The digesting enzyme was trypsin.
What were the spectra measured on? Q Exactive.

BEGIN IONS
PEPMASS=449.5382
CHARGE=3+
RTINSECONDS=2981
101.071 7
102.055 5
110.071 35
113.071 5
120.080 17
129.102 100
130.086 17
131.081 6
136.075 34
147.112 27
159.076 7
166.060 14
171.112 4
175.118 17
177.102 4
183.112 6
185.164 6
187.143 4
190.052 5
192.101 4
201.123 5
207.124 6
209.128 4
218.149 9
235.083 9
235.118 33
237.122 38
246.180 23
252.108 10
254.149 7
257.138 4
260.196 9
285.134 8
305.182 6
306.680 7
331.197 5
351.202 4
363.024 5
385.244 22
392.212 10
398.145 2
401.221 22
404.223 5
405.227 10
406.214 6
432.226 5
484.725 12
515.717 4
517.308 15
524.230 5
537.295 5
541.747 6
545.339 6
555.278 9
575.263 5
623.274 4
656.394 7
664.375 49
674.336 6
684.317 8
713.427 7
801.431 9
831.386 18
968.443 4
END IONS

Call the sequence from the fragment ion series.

The precursor m/z of 449.5382 at charge 3+ translates to a neutral mass of 1345.593 Da.

y fragments, read from the C-terminus, starting with one water and one proton (19.018):
y1 147.112: +128.094 = K
y2 218.149: +71.037 = A
y3 305.182: +87.033 = S
y4 392.212: +87.030 = S
y5 555.278: +163.066 = Y
y6 684.317: +129.039 = E
y7 831.386: +147.069 = F
y8 968.443: +137.057 = H
From the last y ion up to MH+: 378.16 = a gap of unknown composition

From these steps alone: <378.16>HFEYSSAK.

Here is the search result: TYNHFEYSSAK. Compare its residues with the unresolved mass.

378.16: TYN, 378.154 by calculation
Whole peptide: calculated 1345.594 Da, measured 1345.593.

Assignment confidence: 99%
Fragment assignments: 102.055 imm. E, 110.071 imm. H, 120.080 imm. F, 129.102 y1-H2O, 130.086 y1-NH3, 136.075 imm. Y, 147.112 y1, 201.123 y2-NH3, 218.149 y2, 237.122 a2, 305.182 y3, 392.212 y4, 484.725 y8^2, 541.747 y9^2, 555.278 y5, 623.274 y10^2, 684.317 y6, 831.386 y7, 968.443 y8